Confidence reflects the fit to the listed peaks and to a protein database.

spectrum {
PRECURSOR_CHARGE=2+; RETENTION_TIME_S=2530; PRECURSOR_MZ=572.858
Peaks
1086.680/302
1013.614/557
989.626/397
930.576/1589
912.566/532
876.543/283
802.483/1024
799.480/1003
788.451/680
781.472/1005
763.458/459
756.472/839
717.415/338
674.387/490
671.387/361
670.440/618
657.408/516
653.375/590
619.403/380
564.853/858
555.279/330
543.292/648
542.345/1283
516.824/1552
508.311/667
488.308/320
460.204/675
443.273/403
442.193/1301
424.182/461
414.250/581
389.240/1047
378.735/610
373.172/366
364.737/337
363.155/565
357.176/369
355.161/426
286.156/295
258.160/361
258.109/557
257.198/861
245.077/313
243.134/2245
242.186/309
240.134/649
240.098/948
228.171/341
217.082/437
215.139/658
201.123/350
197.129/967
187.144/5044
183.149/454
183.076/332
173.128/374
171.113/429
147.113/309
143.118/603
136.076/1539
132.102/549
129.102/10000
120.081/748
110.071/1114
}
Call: TLKKWVKEL
Confidence: near certain
Modified residues: none
Theoretical neutral mass: 1143.7016 Da
Backbone bonds with an ion: 6 of 8
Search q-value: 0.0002
Protein match: Ras-related protein Rab-31 (RAB31, Q13636)
Neutral mass: 1143.701 Da
Ions assigned:
a2 187.144
y2-H2O 243.134
y7 930.576
KKWV internal 542.345
y3 389.240
y6 802.483
b2-H2O 197.129
b6 756.472
b2 215.139
WVKE internal 543.292
KWV internal 414.250
b8 1013.614
y1 132.102
y7-H2O 912.566
b5 657.408
y5 674.387
KKW internal 443.273
y4 488.308

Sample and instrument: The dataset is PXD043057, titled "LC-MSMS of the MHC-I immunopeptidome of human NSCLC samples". The sample was sourced from Homo sapiens. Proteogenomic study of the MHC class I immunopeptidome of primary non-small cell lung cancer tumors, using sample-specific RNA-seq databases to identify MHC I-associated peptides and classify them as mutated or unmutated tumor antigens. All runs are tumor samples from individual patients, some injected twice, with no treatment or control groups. The sample: material: lung tumor tissue; clinical group: non-small cell lung carcinoma; extract: MHC class I immunoprecipitation (W6/32), eluted peptides. No protease digestion was performed before the peptides were measured. Acquired on orbitrap.